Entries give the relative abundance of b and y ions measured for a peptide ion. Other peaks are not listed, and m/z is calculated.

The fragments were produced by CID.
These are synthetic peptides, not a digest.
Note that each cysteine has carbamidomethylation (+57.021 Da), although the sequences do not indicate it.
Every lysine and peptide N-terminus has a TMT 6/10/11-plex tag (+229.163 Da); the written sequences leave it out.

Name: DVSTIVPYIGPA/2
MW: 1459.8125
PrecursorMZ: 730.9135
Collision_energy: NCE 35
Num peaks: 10
244.129 8 y3+
357.213 5 y4+
617.329 80 y6+
632.345 1 b4+
716.398 10 y7+
745.429 10 b5+
844.498 100 b6+
1104.614 10 b8+
1217.698 25 b9+
1274.719 13 b10+

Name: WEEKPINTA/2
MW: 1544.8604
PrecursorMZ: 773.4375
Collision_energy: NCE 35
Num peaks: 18
305.146 1 y3+
416.250 23 b1+
501.295 3 y7++
515.282 13 y5+
516.300 42 b4++
545.292 30 b2+
564.826 11 b5++
565.816 2 y8++
621.368 43 b6++
674.335 39 b3+
678.390 100 b7++
728.914 69 b8++
872.540 29 y6+
1001.583 19 y7+
1031.593 27 b4+
1128.645 1 b5+
1130.625 21 y8+
1241.729 3 b6+

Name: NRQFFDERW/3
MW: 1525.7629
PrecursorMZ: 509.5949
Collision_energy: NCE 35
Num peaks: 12
205.097 1 y1+
250.661 5 b2++
344.213 2 b1+
361.198 10 y2+
388.224 1 b4++
461.758 4 b5++
490.241 66 y3+
519.272 100 b6++
583.793 10 b7++
592.286 2 y8++
605.268 6 y4+
752.336 4 y5+

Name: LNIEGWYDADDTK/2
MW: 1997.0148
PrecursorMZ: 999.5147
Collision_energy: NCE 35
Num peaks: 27
343.254 10 b1+
376.276 13 y1+
457.297 33 b2+
477.323 100 y2+
570.381 23 b3+
592.350 65 y3+
621.796 2 y8++
699.424 63 b4+
707.377 11 y4+
714.828 2 y10++
756.445 23 b5+
771.370 1 y11++
778.414 94 y5+
893.441 27 y6+
942.525 34 b6+
1056.505 35 y7+
1105.588 20 b7+
1220.615 98 b8+
1242.584 16 y8+
1291.652 10 b9+
1299.605 62 y9+
1406.679 51 b10+
1428.648 22 y10+
1521.706 75 b11+
1541.732 9 y11+
1622.754 5 b12+
1655.775 18 y12+